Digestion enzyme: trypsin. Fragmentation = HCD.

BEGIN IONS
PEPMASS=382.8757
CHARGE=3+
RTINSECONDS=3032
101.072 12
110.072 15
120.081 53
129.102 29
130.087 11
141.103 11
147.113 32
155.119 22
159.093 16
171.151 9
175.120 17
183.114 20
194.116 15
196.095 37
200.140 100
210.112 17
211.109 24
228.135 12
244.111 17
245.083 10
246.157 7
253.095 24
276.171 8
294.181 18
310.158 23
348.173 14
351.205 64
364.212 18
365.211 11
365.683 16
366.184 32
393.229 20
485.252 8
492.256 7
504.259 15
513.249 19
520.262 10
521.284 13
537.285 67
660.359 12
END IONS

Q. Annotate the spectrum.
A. 175.120 y1, 246.157 y2, 393.229 y3, 521.284 y4, 253.095 b2, 366.184 b3, 513.249 b4, 504.259 y4-NH3, 348.173 b3-H2O, 485.252 a4, 101.072 Q immonium, 110.072 H immonium, 120.081 F immonium

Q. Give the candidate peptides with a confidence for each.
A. HDIFLQFAR - 0.99

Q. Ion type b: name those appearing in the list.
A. b2, b3 and b4.

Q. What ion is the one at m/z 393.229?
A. At m/z 393.229: y3, corresponding to the last 3 residues (FAR), charge 1+.